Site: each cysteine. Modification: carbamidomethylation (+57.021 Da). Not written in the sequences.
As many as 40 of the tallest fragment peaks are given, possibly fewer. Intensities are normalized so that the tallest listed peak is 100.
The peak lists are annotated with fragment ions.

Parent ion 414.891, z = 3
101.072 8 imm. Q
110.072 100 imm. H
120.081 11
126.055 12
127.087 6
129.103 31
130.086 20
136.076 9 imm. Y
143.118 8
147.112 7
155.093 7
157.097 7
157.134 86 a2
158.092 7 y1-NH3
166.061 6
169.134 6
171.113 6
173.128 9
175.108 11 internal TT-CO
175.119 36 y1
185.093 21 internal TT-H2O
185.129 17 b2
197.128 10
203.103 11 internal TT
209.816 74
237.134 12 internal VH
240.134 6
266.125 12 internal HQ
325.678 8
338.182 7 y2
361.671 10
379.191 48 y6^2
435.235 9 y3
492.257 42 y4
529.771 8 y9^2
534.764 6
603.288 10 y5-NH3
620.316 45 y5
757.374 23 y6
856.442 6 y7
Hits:
1. ALTTVHQGPYR (99%)
Modifications: none
Calculated mass: 1241.6517 Da
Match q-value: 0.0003
Order taken from the database: A1-L2

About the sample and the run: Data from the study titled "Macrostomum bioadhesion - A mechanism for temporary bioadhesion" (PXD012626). The sample was sourced from Macrostomum lignano. Experimental condition: strain: DV1. Proteins were cut into peptides with trypsin. Precursors were fragmented using HCD; instrument: Q Exactive.